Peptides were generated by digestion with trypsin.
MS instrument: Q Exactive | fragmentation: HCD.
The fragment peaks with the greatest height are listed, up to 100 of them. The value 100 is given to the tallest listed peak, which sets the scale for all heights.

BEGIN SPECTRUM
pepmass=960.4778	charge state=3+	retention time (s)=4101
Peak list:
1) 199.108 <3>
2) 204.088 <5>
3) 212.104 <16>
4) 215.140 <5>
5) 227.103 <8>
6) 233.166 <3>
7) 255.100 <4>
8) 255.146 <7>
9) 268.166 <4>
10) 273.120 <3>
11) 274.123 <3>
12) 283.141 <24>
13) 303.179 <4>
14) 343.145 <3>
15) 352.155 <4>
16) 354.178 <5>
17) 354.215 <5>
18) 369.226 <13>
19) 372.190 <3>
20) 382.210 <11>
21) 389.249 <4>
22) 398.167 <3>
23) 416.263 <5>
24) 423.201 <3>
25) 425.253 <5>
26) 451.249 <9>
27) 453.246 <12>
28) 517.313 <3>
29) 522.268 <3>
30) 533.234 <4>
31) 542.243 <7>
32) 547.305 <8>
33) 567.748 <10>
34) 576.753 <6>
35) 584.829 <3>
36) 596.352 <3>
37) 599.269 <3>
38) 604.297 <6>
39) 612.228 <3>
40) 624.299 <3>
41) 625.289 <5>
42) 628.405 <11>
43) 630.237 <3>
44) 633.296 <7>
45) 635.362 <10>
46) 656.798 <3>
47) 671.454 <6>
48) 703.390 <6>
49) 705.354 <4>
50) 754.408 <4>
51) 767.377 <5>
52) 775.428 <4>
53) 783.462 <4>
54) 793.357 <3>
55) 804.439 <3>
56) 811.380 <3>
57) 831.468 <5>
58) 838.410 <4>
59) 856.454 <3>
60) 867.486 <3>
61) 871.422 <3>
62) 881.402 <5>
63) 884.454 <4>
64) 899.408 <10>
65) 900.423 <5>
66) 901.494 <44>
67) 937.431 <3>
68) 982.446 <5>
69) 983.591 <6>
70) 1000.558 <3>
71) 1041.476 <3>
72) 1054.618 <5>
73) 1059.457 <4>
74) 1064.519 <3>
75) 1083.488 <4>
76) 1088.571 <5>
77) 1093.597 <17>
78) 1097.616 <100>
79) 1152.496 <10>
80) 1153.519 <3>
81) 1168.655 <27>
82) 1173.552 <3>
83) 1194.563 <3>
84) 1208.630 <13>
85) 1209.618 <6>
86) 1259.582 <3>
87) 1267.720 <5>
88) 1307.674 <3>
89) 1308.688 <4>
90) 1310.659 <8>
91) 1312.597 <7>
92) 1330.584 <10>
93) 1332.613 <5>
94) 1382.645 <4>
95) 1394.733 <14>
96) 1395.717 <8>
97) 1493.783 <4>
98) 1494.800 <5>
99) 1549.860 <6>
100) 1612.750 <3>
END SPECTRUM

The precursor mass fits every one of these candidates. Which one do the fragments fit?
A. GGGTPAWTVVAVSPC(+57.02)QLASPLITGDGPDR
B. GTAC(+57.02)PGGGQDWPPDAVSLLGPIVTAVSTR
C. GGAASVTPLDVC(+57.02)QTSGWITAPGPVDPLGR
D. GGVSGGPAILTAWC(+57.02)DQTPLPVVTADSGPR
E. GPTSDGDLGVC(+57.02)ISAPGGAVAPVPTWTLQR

Final answer: E, GPTSDGDLGVC(+57.02)ISAPGGAVAPVPTWTLQR. Count the b and y ions that match: 1 for A, 0 for B, 1 for C, 1 for D and 20 for E.

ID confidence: 0.90
Explained peaks: 1097.616 = y(9) | 901.494 = y(7) | 1168.655 = y(10) | 283.141 = internal APGG | 212.104 = internal PGG | 453.246 = internal PGGAVA | 382.210 = internal PGGAV | 899.408 = b(10) | 1330.584 = b(14) | 451.249 = y(7)^2+ | 1312.597 = b(14)-18 | 703.390 = y(5) | 1549.860 = y(15) | 1267.720 = y(11) | 881.402 = b(10)-18 | 416.263 = y(3) | 268.166 = internal VAP | 775.428 = y(15)^2+ | 303.179 = y(2) | 1059.457 = b(11) | 884.454 = y(7)-17 | 1259.582 = b(13) | 630.237 = b(7) | 804.439 = y(6) | 1000.558 = y(8) | 517.313 = y(4) | 871.422 = a(10) | 1612.750 = b(18) | 584.829 = y(10)^2+ | 612.228 = b(7)-18